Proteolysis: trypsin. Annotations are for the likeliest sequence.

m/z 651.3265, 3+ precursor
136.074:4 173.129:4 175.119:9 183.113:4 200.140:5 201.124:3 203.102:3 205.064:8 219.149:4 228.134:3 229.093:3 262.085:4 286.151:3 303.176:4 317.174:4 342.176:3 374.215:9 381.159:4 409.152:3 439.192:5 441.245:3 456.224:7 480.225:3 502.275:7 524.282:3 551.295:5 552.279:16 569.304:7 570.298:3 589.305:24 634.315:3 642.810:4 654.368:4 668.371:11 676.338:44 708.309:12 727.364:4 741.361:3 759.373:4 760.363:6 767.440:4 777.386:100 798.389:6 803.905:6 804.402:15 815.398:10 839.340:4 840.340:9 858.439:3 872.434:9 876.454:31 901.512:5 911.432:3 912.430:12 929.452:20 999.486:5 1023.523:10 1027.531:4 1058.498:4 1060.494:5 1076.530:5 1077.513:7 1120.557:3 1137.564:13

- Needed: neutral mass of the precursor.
  Taking the proton mass 1.00728 off the m/z and then multiplying by 3 gives 1950.958 Da.

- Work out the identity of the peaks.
  175.119 -> y1+; 303.176 -> y2+; 374.215 -> y3+; 502.275 -> y4+; 589.305 -> y5+; 676.338 -> y6+; 777.386 -> y7+; 876.454 -> y8+; 1023.523 -> y9+; 1137.564 -> y11+; 642.810 -> y12++; 228.134 -> b2+; 342.176 -> b3+; 456.224 -> b4+; 569.304 -> b5+; 668.371 -> b6+; 815.398 -> b7+; 872.434 -> b8+; 929.452 -> b9+; 1076.530 -> b10+; 286.151 -> y2-NH3+; 759.373 -> y7-H2O+; 760.363 -> y7-NH3+; 858.439 -> y8-H2O+; 439.192 -> b4-NH3+; 551.295 -> b5-H2O+; 552.279 -> b5-NH3+; 798.389 -> b7-NH3+; 911.432 -> b9-H2O+; 912.430 -> b9-NH3+; 1058.498 -> b10-H2O+; 200.140 -> a2+; 173.129 -> int(VT-CO); 183.113 -> int(VT-H2O); 201.124 -> int(VT); 205.064 -> int(M[Oxidation]G); 229.093 -> int(NN); 262.085 -> int(M[Oxidation]GG); 409.152 -> int(M[Oxidation]GGF); 441.245 -> int(VNNL)

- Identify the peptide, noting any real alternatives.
  QVNNLVM[Oxidation]GGFVTSSQAQR
Posterior probability: 0.99

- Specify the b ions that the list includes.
  b2, b3, b4, b5, b6, b7, b8, b9 and b10.

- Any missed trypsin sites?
  The peptide contains none.

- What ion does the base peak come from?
  m/z 777.386 is y7+: the last 7 residues (TSSQAQR), charge 1+.

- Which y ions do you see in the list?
  y1, y2, y3, y4, y5, y6, y7, y8, y9, y11 and y12.